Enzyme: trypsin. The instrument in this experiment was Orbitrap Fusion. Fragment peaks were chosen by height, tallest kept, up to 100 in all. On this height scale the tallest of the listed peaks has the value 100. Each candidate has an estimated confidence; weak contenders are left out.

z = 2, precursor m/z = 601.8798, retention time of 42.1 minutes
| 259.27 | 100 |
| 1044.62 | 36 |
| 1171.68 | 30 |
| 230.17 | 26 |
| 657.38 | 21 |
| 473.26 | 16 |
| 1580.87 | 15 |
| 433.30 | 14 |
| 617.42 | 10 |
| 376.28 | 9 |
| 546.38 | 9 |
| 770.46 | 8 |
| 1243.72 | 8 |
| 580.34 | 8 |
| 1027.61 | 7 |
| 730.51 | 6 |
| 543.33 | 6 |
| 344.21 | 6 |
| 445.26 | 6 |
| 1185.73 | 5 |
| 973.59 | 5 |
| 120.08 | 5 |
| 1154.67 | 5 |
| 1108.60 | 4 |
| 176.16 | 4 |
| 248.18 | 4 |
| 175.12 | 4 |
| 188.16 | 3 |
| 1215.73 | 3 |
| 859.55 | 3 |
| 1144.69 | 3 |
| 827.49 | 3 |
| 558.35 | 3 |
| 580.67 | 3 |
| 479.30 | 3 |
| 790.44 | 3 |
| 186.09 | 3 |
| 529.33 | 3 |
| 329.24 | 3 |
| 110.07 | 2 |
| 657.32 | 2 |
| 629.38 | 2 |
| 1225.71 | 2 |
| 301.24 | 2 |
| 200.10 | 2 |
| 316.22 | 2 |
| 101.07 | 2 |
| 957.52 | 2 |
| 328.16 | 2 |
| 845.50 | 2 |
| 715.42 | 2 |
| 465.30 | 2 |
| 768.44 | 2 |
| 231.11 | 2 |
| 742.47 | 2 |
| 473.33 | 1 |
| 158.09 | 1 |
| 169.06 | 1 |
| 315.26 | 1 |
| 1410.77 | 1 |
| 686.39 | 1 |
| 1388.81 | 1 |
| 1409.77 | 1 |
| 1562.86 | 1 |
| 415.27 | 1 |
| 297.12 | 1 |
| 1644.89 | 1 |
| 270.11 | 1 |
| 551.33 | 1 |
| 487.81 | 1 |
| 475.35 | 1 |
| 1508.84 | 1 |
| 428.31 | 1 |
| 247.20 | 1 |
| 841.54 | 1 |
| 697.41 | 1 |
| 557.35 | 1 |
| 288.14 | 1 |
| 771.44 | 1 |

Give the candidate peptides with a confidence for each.
[TMT6plex]-NELAIGK[TMT6plex], 0.99

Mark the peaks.
376.28 -> y1 +K[TMT6plex], 433.30 -> y2 +G, 546.38 -> y3 +I, 617.42 -> y4 +A, 730.51 -> y5 +L, 859.55 -> y6 +E, 344.21 -> b1 +[TMT6plex]-N, 473.26 -> b2 +E, 657.38 -> b4 +LA, 770.46 -> b5 +I, 827.49 -> b6 +G, 841.54 -> y6-H2O, 316.22 -> a1, 445.26 -> a2, 558.35 -> a3, 629.38 -> a4, 742.47 -> a5, 230.17 -> whole tag

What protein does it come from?
tRNA threonylcarbamoyladenosine dehydratase (tcdA, O32037), residues 8 to 14.